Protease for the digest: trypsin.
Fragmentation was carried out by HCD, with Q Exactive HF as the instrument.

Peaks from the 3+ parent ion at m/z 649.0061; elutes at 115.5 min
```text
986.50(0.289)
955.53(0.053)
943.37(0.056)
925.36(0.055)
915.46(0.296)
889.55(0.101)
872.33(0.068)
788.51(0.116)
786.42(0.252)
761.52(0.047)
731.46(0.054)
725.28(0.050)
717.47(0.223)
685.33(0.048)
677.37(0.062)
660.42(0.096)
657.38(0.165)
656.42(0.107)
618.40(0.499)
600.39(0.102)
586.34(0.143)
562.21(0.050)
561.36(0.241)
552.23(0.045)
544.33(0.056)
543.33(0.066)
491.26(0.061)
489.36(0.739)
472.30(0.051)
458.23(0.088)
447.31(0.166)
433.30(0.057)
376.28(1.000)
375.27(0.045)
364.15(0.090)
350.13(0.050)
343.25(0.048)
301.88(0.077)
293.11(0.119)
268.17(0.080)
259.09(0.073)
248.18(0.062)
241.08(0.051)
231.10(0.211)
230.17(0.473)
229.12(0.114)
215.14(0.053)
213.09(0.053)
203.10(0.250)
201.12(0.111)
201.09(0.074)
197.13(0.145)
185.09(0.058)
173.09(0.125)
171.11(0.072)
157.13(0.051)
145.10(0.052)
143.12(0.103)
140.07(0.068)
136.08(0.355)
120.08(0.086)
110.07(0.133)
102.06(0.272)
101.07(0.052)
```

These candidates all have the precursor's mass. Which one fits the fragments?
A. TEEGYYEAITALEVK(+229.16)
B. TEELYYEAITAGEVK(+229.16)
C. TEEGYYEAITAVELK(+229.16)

Selected: C, TEEGYYEAITAVELK(+229.16). Matching b and y ions: 7 for A, 2 for B and 9 for C.

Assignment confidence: 99%
Peak assignments: 376.28 y1 | 489.36 y2 | 618.40 y3 | 717.47 y4 | 788.51 y5 | 889.55 y6 | 231.10 b2 | 872.33 b7 | 943.37 b8 | 600.39 y3-H2O | 213.09 b2-H2O | 562.21 b5-H2O | 725.28 b6-H2O | 925.36 b8-H2O | 203.10 a2 | 143.12 internal-AV-CO | 145.10 internal-TA-CO | 171.11 internal-AV | 173.09 internal-TA | 197.13 internal-IT-H2O | 201.09 internal-EA | 201.12 internal-VE-CO | 215.14 internal-IT | 229.12 internal-VE | 241.08 internal-EE-H2O | 259.09 internal-EE | 293.11 internal-YE | 350.13 internal-EGY | 364.15 internal-YEA | 102.06 immonium E | 136.08 immonium Y | 230.17 intact tag